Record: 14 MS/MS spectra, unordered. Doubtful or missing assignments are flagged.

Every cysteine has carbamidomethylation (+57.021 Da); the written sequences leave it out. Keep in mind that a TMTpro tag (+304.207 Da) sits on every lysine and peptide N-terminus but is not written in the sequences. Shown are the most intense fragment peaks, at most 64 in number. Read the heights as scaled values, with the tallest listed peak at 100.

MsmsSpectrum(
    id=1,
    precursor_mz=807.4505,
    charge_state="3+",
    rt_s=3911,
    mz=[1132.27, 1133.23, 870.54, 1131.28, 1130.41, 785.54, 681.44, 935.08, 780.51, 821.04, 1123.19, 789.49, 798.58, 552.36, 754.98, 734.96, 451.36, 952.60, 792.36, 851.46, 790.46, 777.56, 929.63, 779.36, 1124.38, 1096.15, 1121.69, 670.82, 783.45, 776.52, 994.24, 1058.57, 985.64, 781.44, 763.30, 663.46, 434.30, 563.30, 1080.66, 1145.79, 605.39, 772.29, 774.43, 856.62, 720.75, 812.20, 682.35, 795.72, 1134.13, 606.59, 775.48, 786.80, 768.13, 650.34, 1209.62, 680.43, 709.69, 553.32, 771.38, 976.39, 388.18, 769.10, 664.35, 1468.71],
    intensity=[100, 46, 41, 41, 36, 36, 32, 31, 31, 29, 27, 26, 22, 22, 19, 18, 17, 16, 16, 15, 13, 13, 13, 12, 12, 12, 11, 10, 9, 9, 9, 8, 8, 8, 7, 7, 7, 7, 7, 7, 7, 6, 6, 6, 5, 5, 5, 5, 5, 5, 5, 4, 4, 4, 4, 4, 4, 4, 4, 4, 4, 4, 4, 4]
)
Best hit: EESEKEQTAVETK, probability 99%
Theoretical neutral mass: 2419.3264 Da
Matched intensity: 44%
Taxon: Homo sapiens
Precursor neutral mass: 2419.330 Da
Assigned peaks:
| m/z | ion |
|---|---|
| 451.36 | y(1) |
| 552.36 | y(2) |
| 553.32 | y(2) isotope |
| 563.30 | b(2) |
| 605.39 | y(8)^2+ |
| 650.34 | b(3) |
| 663.46 | y(3)-18 |
| 664.35 | y(3)-18 isotope |
| 670.82 | b(6)^2+ |
| 681.44 | y(3) |
| 682.35 | y(3) isotope |
| 734.96 | b(7)^2+ |
| 776.52 | b(8)-18^2+ |
| 779.36 | b(4) |
| 780.51 | y(4) |
| 781.44 | y(4) isotope |
| 785.54 | b(8)^2+ |
| 821.04 | b(9)^2+ |
| 851.46 | y(5) |
| 870.54 | b(10)^2+ |
| 929.63 | y(11)^2+ |
| 935.08 | b(11)^2+ |
| 952.60 | y(6) |
| 985.64 | b(12)^2+ |
| 994.24 | y(12)^2+ |
| 1080.66 | y(7) |
| 1209.62 | y(8) |
| 1468.71 | b(7) |

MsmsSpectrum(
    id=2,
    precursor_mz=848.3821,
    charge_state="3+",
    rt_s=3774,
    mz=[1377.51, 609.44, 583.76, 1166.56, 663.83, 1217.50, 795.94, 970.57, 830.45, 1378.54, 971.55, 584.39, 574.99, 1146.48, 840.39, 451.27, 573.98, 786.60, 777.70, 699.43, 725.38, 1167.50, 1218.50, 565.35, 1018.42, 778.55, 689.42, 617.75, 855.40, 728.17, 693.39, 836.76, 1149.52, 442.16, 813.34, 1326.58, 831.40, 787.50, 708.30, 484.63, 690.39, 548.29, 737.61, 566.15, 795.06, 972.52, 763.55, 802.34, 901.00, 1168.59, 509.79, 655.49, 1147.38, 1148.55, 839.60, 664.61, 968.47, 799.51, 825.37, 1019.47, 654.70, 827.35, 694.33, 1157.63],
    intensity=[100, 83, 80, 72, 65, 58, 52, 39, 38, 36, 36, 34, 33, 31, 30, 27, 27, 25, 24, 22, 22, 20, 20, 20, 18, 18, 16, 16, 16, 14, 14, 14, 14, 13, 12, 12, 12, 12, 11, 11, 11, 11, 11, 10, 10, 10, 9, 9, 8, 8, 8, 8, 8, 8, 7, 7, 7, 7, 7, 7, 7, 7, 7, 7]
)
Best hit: ENCM[Oxidation]YQACPTQDCNK, probability 99%
Theoretical neutral mass: 2542.1206 Da
Matched intensity: 59%
Taxon: Homo sapiens
Precursor neutral mass: 2542.124 Da
Assigned peaks:
| m/z | ion |
|---|---|
| 451.27 | y(1) |
| 548.29 | b(2) |
| 565.35 | y(2) |
| 583.76 | y(7)^2+ |
| 609.44 | b(7)^2+ |
| 654.70 | y(8)-18^2+ |
| 663.83 | y(8)^2+ |
| 689.42 | b(8)^2+ |
| 699.43 | y(9)^2+ |
| 708.30 | b(3) |
| 725.38 | y(3) |
| 763.55 | y(10)^2+ |
| 827.35 | a(4) |
| 840.39 | y(4) |
| 855.40 | b(4) |
| 901.00 | b(12)-18^2+ |
| 968.47 | y(5) |
| 1018.42 | b(5) |
| 1019.47 | b(5) isotope |
| 1146.48 | b(6) |
| 1147.38 | b(6) isotope |
| 1149.52 | y(7)-17 |
| 1166.56 | y(7) |
| 1167.50 | y(7) isotope |
| 1217.50 | b(7) |
| 1218.50 | b(7) isotope |
| 1326.58 | y(8) |
| 1377.51 | b(8) |
| 1378.54 | b(8) isotope |

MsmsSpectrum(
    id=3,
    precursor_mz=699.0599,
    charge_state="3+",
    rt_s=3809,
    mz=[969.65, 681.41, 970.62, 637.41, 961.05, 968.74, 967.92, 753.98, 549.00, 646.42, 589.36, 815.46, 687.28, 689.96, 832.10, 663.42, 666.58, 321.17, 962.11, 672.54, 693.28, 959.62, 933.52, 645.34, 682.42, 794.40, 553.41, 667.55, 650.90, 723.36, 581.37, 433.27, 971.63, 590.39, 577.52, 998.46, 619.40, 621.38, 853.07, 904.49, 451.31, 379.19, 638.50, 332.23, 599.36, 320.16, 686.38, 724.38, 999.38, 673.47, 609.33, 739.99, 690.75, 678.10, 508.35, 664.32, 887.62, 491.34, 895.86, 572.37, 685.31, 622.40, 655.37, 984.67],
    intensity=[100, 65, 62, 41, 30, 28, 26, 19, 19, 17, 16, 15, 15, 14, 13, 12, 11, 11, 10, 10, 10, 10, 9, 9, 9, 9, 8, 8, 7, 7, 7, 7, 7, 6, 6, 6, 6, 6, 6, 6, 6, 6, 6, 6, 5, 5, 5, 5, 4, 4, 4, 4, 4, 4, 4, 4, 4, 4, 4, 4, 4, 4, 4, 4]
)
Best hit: QGNNNQNKPGFLR, probability 90%
Theoretical neutral mass: 2094.1580 Da
Matched intensity: 16%
Taxon: Homo sapiens
Precursor neutral mass: 2094.158 Da
Assigned peaks:
| m/z | ion |
|---|---|
| 433.27 | b(1) |
| 572.37 | y(5)-17 |
| 589.36 | y(5) |
| 590.39 | y(5) isotope |
| 693.28 | p-18^3+ |
| 753.98 | b(8)^2+ |
| 815.46 | b(5)-17 |
| 832.10 | y(12)^2+ |
| 904.49 | b(11)^2+ |
| 961.05 | b(12)^2+ |

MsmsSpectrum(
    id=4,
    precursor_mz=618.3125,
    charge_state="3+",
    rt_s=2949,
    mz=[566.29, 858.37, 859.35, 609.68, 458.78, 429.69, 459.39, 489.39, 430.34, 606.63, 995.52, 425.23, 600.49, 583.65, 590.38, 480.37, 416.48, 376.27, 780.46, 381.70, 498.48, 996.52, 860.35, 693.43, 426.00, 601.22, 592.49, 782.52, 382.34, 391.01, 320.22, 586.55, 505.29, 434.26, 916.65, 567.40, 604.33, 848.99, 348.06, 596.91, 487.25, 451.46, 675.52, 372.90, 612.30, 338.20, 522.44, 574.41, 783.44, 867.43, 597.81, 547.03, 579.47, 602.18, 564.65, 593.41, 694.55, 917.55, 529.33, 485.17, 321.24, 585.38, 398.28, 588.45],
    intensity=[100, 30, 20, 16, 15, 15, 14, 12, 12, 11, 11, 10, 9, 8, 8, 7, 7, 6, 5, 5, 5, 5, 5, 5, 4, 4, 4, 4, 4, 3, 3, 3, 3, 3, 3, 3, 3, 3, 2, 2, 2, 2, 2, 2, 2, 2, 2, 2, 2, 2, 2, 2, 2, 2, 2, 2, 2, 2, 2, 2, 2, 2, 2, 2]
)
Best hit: TVSTSSQPEENVDR, probability 90%
Theoretical neutral mass: 1851.9135 Da
Matched intensity: 27%
Taxon: Homo sapiens
Precursor neutral mass: 1851.916 Da
Assigned peaks:
| m/z | ion |
|---|---|
| 429.69 | y(7)^2+ |
| 489.39 | b(7)-18^2+ |
| 505.29 | b(2) |
| 574.41 | b(3)-18 |
| 592.49 | b(3) |
| 593.41 | b(3) isotope |
| 693.43 | b(4) |
| 694.55 | b(4) isotope |
| 780.46 | b(5) |
| 858.37 | y(7) |
| 859.35 | y(7) isotope |
| 867.43 | b(6) |
| 995.52 | b(7) |
| 996.52 | b(7) isotope |

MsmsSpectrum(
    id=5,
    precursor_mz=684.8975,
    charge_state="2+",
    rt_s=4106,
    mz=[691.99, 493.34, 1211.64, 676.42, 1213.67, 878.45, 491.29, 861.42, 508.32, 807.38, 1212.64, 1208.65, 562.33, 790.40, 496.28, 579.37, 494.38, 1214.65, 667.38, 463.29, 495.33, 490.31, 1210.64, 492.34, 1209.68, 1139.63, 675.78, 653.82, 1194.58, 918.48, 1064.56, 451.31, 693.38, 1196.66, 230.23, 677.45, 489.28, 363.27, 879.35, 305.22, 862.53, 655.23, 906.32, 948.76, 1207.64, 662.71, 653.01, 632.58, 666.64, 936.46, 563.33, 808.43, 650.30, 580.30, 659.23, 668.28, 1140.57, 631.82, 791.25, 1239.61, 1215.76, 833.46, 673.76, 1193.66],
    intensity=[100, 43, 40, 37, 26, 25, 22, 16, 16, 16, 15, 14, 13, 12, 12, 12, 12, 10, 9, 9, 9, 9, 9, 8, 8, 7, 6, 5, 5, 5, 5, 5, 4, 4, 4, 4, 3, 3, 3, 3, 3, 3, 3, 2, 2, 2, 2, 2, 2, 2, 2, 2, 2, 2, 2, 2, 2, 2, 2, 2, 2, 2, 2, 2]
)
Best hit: WANNAGK, probability 99%
Theoretical neutral mass: 1367.7807 Da
Matched intensity: 31%
Taxon: Homo sapiens
Precursor neutral mass: 1367.780 Da
Assigned peaks:
| m/z | ion |
|---|---|
| 451.31 | y(1) |
| 463.29 | a(1) |
| 490.31 | y(2)-18 |
| 491.29 | b(1) |
| 492.34 | b(1) isotope |
| 508.32 | y(2) |
| 562.33 | b(2) |
| 563.33 | b(2) isotope |
| 579.37 | y(3) |
| 580.30 | y(3) isotope |
| 659.23 | b(3)-17 |
| 675.78 | p-18^2+ |
| 693.38 | y(4) |
| 790.40 | b(4) |
| 791.25 | b(4) isotope |
| 807.38 | y(5) |
| 808.43 | y(5) isotope |
| 861.42 | b(5) |
| 862.53 | b(5) isotope |
| 878.45 | y(6) |
| 879.35 | y(6) isotope |
| 918.48 | b(6) |

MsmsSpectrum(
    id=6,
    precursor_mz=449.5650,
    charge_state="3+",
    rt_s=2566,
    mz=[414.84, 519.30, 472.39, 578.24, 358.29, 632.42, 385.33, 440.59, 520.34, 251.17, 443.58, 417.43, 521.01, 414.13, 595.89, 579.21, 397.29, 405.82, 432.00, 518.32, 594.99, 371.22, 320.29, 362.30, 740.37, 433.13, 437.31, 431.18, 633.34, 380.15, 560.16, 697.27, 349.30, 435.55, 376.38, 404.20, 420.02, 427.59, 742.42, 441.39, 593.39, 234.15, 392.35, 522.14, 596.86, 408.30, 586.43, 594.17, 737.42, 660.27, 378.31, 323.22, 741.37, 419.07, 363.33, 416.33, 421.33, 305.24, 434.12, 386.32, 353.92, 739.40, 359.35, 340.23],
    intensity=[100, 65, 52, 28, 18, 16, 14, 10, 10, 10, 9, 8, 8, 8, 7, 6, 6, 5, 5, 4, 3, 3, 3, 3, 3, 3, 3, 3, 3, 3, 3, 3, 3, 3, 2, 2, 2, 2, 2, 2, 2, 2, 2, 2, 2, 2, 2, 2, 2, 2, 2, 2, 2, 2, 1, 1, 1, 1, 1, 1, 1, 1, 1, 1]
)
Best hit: VDLHEGCGR, probability 99%
Theoretical neutral mass: 1345.6733 Da
Matched intensity: 67%
Taxon: Homo sapiens
Precursor neutral mass: 1345.673 Da
Assigned peaks:
| m/z | ion |
|---|---|
| 358.29 | y(6)^2+ |
| 385.33 | b(4)^2+ |
| 404.20 | b(1) |
| 414.84 | y(7)^2+ |
| 443.58 | p-18^3+ |
| 472.39 | y(8)^2+ |
| 519.30 | b(2) |
| 520.34 | b(2) isotope |
| 578.24 | y(5) |
| 579.21 | y(5) isotope |
| 632.42 | b(3) |
| 633.34 | b(3) isotope |

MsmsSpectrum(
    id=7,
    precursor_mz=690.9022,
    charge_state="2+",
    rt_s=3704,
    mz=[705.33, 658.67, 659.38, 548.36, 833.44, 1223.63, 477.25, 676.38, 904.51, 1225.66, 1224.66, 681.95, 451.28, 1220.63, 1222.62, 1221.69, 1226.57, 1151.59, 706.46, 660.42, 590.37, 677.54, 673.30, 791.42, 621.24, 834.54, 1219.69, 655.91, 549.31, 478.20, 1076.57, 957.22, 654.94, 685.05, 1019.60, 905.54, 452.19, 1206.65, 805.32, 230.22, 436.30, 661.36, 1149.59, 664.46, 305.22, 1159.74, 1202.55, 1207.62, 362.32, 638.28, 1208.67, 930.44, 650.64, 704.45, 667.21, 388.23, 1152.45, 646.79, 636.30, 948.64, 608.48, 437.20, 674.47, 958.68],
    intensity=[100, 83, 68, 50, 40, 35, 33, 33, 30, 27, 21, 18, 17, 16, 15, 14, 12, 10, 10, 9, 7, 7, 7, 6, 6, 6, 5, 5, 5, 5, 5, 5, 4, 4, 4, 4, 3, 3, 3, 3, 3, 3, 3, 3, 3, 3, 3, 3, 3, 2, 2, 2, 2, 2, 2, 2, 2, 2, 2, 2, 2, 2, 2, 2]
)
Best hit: GDLDQPK, probability 99%
Theoretical neutral mass: 1379.7906 Da
Matched intensity: 58%
Taxon: Homo sapiens
Precursor neutral mass: 1379.790 Da
Assigned peaks:
| m/z | ion |
|---|---|
| 362.32 | b(1) |
| 451.28 | y(1) |
| 452.19 | y(1) isotope |
| 477.25 | b(2) |
| 478.20 | b(2) isotope |
| 548.36 | y(2) |
| 549.31 | y(2) isotope |
| 590.37 | b(3) |
| 659.38 | y(3)-17 |
| 660.42 | y(3)-17 isotope |
| 676.38 | y(3) |
| 677.54 | y(3) isotope |
| 681.95 | p-18^2+ |
| 705.33 | b(4) |
| 706.46 | b(4) isotope |
| 791.42 | y(4) |
| 833.44 | b(5) |
| 834.54 | b(5) isotope |
| 904.51 | y(5) |
| 905.54 | y(5) isotope |
| 930.44 | b(6) |
| 1019.60 | y(6) |

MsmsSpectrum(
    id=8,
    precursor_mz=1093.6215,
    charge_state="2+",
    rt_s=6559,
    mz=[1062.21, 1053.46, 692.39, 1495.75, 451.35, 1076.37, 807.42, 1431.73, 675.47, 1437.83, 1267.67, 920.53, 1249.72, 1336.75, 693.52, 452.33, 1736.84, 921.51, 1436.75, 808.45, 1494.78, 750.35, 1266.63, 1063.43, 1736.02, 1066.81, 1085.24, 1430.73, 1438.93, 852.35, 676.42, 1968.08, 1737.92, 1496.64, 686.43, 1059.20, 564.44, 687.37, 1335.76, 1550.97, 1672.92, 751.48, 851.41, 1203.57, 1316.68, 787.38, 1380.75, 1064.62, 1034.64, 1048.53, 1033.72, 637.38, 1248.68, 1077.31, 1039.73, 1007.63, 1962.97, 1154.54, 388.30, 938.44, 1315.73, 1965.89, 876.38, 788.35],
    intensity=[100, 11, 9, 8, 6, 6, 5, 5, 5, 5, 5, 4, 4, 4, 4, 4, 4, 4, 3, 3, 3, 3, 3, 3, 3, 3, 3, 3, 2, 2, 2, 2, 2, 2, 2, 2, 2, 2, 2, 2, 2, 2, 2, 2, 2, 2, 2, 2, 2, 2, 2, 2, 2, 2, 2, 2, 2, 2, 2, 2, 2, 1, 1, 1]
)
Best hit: M[Oxidation]ANITSSQILDQLK, probability 99%
Theoretical neutral mass: 2185.2274 Da
Matched intensity: 22%
Taxon: Homo sapiens
Precursor neutral mass: 2185.228 Da
Assigned peaks:
| m/z | ion |
|---|---|
| 451.35 | y(1) |
| 564.44 | y(2) |
| 675.47 | y(3)-17 |
| 676.42 | y(3)-17 isotope |
| 692.39 | y(3) |
| 693.52 | y(3) isotope |
| 750.35 | b(4) |
| 807.42 | y(4) |
| 808.45 | y(4) isotope |
| 851.41 | b(5) |
| 938.44 | b(6) |
| 1249.72 | b(9)-17 |
| 1266.63 | b(9) |
| 1335.76 | y(9) |
| 1436.75 | y(10) |
| 1494.78 | b(11) |
| 1736.02 | b(13) |

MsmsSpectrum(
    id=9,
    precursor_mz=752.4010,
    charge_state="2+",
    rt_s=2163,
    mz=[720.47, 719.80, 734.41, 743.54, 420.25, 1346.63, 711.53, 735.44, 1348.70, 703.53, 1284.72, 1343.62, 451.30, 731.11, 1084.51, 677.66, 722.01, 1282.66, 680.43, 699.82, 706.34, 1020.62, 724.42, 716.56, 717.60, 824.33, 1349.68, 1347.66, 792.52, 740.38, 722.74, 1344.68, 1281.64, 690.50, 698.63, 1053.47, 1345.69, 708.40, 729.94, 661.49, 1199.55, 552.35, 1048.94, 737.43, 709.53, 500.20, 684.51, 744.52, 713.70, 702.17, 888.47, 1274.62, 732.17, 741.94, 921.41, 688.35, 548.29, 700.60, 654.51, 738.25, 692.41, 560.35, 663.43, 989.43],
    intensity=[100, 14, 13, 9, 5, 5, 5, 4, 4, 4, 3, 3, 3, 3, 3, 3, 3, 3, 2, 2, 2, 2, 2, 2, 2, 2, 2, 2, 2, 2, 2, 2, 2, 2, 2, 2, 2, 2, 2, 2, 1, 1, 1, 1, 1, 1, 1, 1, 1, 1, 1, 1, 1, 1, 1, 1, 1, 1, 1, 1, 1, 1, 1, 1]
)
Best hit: DQM[Oxidation]EQTK, probability 90%
Theoretical neutral mass: 1502.7896 Da
Matched intensity: 10%
Taxon: Homo sapiens
Precursor neutral mass: 1502.787 Da
Assigned peaks:
| m/z | ion |
|---|---|
| 420.25 | b(1) |
| 451.30 | y(1) |
| 680.43 | y(3) |
| 743.54 | p-18^2+ |
| 824.33 | b(4) |
| 1084.51 | y(6) |

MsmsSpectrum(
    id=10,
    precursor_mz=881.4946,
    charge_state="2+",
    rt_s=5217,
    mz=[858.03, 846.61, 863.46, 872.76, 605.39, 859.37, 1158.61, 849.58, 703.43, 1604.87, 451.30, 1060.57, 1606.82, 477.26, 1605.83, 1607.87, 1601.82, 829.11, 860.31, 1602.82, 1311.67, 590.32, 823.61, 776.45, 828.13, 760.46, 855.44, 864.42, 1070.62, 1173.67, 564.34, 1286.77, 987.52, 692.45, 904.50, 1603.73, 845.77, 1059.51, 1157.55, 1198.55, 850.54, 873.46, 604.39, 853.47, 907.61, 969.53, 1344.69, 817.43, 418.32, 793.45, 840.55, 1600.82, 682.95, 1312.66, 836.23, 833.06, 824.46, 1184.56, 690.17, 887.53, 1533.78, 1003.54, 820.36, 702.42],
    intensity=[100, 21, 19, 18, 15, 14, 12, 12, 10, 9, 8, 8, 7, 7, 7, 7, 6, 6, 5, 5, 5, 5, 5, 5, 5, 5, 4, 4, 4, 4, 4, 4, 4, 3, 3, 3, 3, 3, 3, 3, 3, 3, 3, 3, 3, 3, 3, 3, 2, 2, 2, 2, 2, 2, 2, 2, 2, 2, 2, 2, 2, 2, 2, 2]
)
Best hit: LCNYNTQLK, probability 90%
Theoretical neutral mass: 1760.9740 Da
Matched intensity: 15%
Taxon: Homo sapiens
Precursor neutral mass: 1760.975 Da
Assigned peaks:
| m/z | ion |
|---|---|
| 418.32 | b(1) |
| 451.30 | y(1) |
| 564.34 | y(2) |
| 776.45 | y(4)-17 |
| 793.45 | y(4) |
| 855.44 | b(4) |
| 872.76 | p-18^2+ |
| 907.61 | y(5) |
| 969.53 | b(5) |
| 1184.56 | y(7) |
| 1198.55 | b(7) |
| 1311.67 | b(8) |
| 1312.66 | b(8) isotope |
| 1344.69 | y(8) |

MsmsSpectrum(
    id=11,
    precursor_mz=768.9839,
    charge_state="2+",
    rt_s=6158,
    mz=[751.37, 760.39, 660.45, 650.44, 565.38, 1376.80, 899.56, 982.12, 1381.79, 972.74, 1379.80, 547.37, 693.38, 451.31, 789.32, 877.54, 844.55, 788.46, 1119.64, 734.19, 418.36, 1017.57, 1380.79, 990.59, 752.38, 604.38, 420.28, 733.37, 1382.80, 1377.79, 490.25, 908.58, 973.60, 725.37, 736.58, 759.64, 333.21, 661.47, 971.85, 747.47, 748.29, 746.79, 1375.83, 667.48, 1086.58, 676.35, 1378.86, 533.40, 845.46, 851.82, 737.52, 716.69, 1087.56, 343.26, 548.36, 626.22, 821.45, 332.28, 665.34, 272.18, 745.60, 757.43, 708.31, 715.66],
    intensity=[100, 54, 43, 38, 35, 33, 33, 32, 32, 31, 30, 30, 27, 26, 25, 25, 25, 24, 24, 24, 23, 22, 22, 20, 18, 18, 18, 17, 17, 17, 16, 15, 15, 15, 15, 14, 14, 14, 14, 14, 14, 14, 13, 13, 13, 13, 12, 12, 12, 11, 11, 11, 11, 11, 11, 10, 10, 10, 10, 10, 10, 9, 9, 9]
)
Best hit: LELLAQNK, probability 98%
Theoretical neutral mass: 1535.9532 Da
Matched intensity: 33%
Taxon: Homo sapiens
Precursor neutral mass: 1535.953 Da
Assigned peaks:
| m/z | ion |
|---|---|
| 418.36 | b(1) |
| 451.31 | y(1) |
| 547.37 | b(2) |
| 565.38 | y(2) |
| 660.45 | b(3) |
| 661.47 | b(3) isotope |
| 693.38 | y(3) |
| 747.47 | y(4)-17 |
| 760.39 | p-18^2+ |
| 844.55 | b(5) |
| 845.46 | b(5) isotope |
| 877.54 | y(5) |
| 972.74 | b(6) |
| 990.59 | y(6) |
| 1086.58 | b(7) |
| 1087.56 | b(7) isotope |
| 1119.64 | y(7) |

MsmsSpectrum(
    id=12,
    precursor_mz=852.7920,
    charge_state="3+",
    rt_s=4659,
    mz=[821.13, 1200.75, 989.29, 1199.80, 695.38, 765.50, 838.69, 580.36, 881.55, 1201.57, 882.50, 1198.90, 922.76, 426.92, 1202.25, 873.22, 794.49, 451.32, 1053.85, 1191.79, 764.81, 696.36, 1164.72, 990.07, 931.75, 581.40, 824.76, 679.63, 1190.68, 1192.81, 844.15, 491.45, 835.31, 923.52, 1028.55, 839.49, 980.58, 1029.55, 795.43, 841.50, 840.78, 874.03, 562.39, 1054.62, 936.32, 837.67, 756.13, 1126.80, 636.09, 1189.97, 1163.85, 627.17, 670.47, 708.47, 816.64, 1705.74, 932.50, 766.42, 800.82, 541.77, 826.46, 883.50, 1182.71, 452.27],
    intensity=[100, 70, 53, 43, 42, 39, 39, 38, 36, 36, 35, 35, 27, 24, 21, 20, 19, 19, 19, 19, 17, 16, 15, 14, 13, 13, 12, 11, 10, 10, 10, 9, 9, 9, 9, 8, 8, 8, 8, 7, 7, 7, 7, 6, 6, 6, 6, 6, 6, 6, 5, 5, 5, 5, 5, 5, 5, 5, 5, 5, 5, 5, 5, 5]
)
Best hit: KDETSTSGNFSVDEK, probability 99%
Theoretical neutral mass: 2555.3537 Da
Matched intensity: 48%
Taxon: Homo sapiens
Precursor neutral mass: 2555.354 Da
Assigned peaks:
| m/z | ion |
|---|---|
| 426.92 | b(2)^2+ |
| 451.32 | y(1) |
| 452.27 | y(1) isotope |
| 491.45 | b(3)^2+ |
| 541.77 | b(4)^2+ |
| 562.39 | y(2)-18 |
| 580.36 | y(2) |
| 581.40 | y(2) isotope |
| 636.09 | b(6)^2+ |
| 670.47 | b(7)-18^2+ |
| 679.63 | b(7)^2+ |
| 695.38 | y(3) |
| 696.36 | y(3) isotope |
| 756.13 | b(9)-18^2+ |
| 764.81 | b(9)^2+ |
| 794.49 | y(4) |
| 795.43 | y(4) isotope |
| 838.69 | b(10)^2+ |
| 844.15 | y(13)-18^2+ |
| 873.22 | b(11)-18^2+ |
| 881.55 | y(5) |
| 922.76 | b(12)-18^2+ |
| 931.75 | b(12)^2+ |
| 989.29 | b(13)^2+ |
| 1028.55 | y(6) |
| 1053.85 | b(14)^2+ |
| 1182.71 | y(8)-17 |
| 1199.80 | y(8) |

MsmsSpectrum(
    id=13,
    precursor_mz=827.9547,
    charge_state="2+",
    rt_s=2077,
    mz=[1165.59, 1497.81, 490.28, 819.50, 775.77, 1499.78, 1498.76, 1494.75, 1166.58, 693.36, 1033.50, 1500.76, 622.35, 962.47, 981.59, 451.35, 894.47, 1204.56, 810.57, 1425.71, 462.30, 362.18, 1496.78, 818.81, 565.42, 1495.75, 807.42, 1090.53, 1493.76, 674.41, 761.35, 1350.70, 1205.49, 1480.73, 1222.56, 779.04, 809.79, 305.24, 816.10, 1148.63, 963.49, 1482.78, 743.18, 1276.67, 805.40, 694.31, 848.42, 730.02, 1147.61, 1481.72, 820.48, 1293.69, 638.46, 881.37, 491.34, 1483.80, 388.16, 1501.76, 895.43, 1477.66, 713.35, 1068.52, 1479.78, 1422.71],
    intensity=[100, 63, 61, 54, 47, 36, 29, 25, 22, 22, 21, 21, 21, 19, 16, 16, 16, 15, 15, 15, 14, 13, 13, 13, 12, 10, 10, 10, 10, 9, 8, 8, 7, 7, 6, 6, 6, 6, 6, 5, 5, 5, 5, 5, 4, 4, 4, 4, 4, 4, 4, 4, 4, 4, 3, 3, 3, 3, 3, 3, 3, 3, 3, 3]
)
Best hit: GQPSSSNAGNK, probability 99%
Theoretical neutral mass: 1653.8931 Da
Matched intensity: 51%
Taxon: Homo sapiens
Precursor neutral mass: 1653.895 Da
Assigned peaks:
| m/z | ion |
|---|---|
| 362.18 | b(1) |
| 451.35 | y(1) |
| 462.30 | a(2) |
| 490.28 | b(2) |
| 565.42 | y(2) |
| 622.35 | y(3) |
| 674.41 | b(4) |
| 693.36 | y(4) |
| 694.31 | y(4) isotope |
| 761.35 | b(5) |
| 807.42 | y(5) |
| 818.81 | p-18^2+ |
| 848.42 | b(6) |
| 894.47 | y(6) |
| 895.43 | y(6) isotope |
| 962.47 | b(7) |
| 981.59 | y(7) |
| 1033.50 | b(8) |
| 1068.52 | y(8) |
| 1090.53 | b(9) |
| 1147.61 | y(9)-18 |
| 1148.63 | y(9)-17 |
| 1165.59 | y(9) |
| 1166.58 | y(9) isotope |
| 1204.56 | b(10) |
| 1205.49 | b(10) isotope |
| 1276.67 | y(10)-17 |
| 1293.69 | y(10) |

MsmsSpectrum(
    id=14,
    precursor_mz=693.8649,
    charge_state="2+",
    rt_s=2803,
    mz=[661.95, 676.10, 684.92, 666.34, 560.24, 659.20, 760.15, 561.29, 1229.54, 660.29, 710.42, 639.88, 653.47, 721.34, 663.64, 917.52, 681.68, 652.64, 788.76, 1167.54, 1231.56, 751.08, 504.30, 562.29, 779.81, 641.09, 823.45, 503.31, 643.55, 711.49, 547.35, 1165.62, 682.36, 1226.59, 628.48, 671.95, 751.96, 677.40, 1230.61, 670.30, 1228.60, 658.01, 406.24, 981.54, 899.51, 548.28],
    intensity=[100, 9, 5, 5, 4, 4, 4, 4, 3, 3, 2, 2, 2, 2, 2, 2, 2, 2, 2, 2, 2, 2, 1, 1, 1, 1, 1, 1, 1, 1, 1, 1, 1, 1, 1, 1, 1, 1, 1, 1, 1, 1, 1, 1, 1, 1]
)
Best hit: TSVESVGTM[Oxidation]R, probability 60%
Precursor neutral mass: 1385.715 Da
Assigned peaks:
| m/z | ion |
|---|---|
| 666.34 | y(6) |
| 684.92 | p-18^2+ |
| 721.34 | b(4) |

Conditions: The sample comes from Homo sapiens. Sample details: strain: HEK293; material: streptavidin pulldown of cell lysate; extract: biotinylated proteins (BASU proximity labelling, streptavidin enrichment); mixed conditions: ZIKV sfRNA-BoxB or control RNA motif, Zika virus or mock infection. The enzyme used for digestion was trypsin. MS/MS on Q Exactive HF, fragmentation by CID. Fragment m/z values are accurate only to about 0.5.